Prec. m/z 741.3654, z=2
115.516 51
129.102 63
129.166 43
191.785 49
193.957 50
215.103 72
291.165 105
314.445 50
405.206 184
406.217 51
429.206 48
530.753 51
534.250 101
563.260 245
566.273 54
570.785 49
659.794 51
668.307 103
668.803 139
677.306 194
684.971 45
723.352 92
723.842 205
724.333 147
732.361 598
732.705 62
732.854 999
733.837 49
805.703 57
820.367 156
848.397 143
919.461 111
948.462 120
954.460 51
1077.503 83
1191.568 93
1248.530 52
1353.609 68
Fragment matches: y3 +GSK = 291.165, y4 +N = 405.206, y5 +E = 534.250, y8 +AWK = 919.461, b4 = 563.260, b6 +AW = 820.367, b7 +K = 948.462, b8 +E = 1077.503, b9 +N = 1191.568, b11(2+) +GS = 668.307, y1-18 = 129.102, b8-17(2+) = 530.753, b11-17(2+) = 659.794, precursor-18(2+) = 732.361, precursor-17(2+) = 732.854, int KENG = 429.206, b11(2+) iso1 = 668.803
Call: QRYDAWKENGSK (confidence 0.99)
Formula: C64H96N20O21
Calculated monoisotopic mass: 1480.7059 Da
Mass error: +7.0 ppm
Matched intensity: 67%
Backbone bonds with an ion: 6 of 11
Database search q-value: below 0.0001
Measured neutral mass: 1480.716 Da
Stretches of unproven order: Q1-D4, A5-W6, G10-S11

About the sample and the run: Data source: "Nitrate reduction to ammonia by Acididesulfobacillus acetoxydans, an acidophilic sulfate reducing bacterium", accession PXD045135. The sample was sourced from Acididesulfobacillus acetoxydans. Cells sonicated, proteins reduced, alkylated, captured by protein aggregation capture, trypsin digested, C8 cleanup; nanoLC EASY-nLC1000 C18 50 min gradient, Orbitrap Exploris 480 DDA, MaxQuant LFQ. Sample details: strain: DSM 29876; material: cells; medium: anoxic basal medium with glycerol and yeast extract; time: mid-exponential phase; treatment: nitrate as electron acceptor (20 mM nitrate). Digestion of the proteins employed trypsin. Fragmentation was carried out by HCD, with Orbitrap Exploris 480 as the instrument.